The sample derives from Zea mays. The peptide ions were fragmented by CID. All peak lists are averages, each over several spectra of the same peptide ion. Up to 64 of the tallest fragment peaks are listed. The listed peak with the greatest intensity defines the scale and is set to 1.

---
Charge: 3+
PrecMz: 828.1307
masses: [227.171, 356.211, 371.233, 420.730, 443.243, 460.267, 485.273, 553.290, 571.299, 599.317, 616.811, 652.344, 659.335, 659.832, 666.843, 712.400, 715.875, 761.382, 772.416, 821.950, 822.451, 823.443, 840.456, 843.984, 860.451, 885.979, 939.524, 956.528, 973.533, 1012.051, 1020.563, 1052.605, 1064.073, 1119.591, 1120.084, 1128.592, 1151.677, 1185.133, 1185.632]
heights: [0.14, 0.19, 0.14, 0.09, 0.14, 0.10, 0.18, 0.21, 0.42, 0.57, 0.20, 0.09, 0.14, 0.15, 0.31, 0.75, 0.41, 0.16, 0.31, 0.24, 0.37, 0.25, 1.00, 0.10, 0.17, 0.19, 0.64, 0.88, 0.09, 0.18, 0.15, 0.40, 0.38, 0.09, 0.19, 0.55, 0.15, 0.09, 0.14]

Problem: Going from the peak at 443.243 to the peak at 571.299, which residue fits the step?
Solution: Spacing 128.056 -> glutamine (Q), residue mass 128.059.

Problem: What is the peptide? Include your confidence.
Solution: LLESQPELHGQVVLVQINNPVR 99%

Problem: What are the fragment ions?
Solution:
  840.46 y7+
  956.53 y17++
  712.40 y6+
  939.52 y8+
  599.32 y5+
  1128.59 y20++
  571.30 b5+
  715.88 b13++
  1052.61 y9+
  1064.07 y19++
  822.45 b15++ iso1
  772.42 b14++
  821.95 b15++
  553.29 b5-H2O+
  616.81 b11++
  885.98 b16++
  356.21 b3+
  1120.08 y20-NH3++
  485.27 y4+
  1012.05 y18-NH3++
  1151.68 y10+
  1020.56 y18++
  443.24 b4+
  1185.63 y21++ iso1
  371.23 y3+
  227.17 b2+
  1119.59 y20-H2O++
  1185.13 y21++
  420.73 y7++

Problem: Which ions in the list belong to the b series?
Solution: b2, b3, b4, b5, b11, b13, b14, b15 and b16.

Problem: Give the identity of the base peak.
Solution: m/z 840.456 is y7+: the last 7 residues (QINNPVR), charge 1+.